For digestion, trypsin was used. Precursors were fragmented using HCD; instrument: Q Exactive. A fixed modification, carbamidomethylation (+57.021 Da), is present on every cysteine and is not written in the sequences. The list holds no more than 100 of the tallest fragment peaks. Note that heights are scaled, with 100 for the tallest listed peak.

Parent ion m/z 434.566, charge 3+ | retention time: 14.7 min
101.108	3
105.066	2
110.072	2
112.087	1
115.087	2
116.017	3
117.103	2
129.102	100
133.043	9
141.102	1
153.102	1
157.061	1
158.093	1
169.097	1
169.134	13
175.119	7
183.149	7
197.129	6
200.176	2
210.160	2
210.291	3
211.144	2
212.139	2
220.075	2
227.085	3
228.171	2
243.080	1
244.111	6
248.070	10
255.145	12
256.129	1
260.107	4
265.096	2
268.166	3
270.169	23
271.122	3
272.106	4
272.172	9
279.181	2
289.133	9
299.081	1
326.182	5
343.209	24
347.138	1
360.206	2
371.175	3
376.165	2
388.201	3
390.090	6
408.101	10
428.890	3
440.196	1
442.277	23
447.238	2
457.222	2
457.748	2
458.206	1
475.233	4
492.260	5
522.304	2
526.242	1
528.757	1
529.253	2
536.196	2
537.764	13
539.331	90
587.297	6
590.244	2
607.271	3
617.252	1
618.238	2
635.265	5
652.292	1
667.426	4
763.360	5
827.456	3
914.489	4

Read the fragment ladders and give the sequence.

Precursor at m/z 434.566 and 3+, hence neutral mass 1300.676 Da.

y-ion series, C-terminus onward, starting at 19.018 (water plus a proton):
y1 175.119: +156.101 = R
y2 272.172: +97.053 = P
y3 343.209: +71.037 = A
y4 442.277: +99.068 = V
y5 539.331: +97.054 = P
y6 667.426: +128.095 = K
y7 827.456: +160.030 = C(+57.02)
y8 914.489: +87.033 = S
MH+ - last y ion: 387.19 = a gap (residues unknown)

b series, N-terminal end first, starting from the mass of a proton (1.007):
b2 228.171: +227.164 = a gap that could be K + V
b3 388.201: +160.030 = C(+57.02)
b4 475.233: +87.032 = S
b5 635.265: +160.032 = C(+57.02)
b6 763.360: +128.095 = K

Combined: <227.164>CSCKPVAPR. These steps give only the mass of each gap.

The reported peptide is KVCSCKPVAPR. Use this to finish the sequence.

227.164: KV, 227.163 by calculation
The peptide's calculated mass is 1300.674 Da.

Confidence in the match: 99%
Assigned peaks: 101.108 -> a1 | 112.087 -> immonium R-NH3 | 133.043 -> immonium C(cam) | 141.102 -> internal AP-CO | 158.093 -> y1-NH3 | 169.097 -> internal AP | 169.134 -> internal PV-CO | 175.119 -> y1 | 197.129 -> internal PV | 200.176 -> a2 | 210.160 -> b2-H2O | 211.144 -> b2-NH3 | 220.075 -> internal CS-CO | 228.171 -> b2 | 248.070 -> internal CS | 255.145 -> y2-NH3 | 260.107 -> internal VC | 268.166 -> internal PVA | 270.169 -> y5²⁺ | 272.172 -> y2 | 289.133 -> internal CK | 326.182 -> y3-NH3 | 343.209 -> y3 | 347.138 -> internal VCS | 360.206 -> a3 | 371.175 -> b3-NH3 | 376.165 -> internal SCK | 388.201 -> b3 | 390.090 -> internal CSC-H2O | 408.101 -> internal CSC | 428.890 -> precursor-NH3³⁺ | 442.277 -> y4 | 447.238 -> a4 | 457.222 -> b4-H2O | 457.748 -> y8²⁺ | 458.206 -> b4-NH3 | 475.233 -> b4 | 522.304 -> y5-NH3 | 528.757 -> y9-H2O²⁺ | 529.253 -> y9-NH3²⁺ | 536.196 -> internal CSCK | 537.764 -> y9²⁺ | 539.331 -> y5 | 587.297 -> y10²⁺ | 607.271 -> a5 | 617.252 -> b5-H2O | 618.238 -> b5-NH3 | 635.265 -> b5 | 667.426 -> y6 | 763.360 -> b6 | 827.456 -> y7 | 914.489 -> y8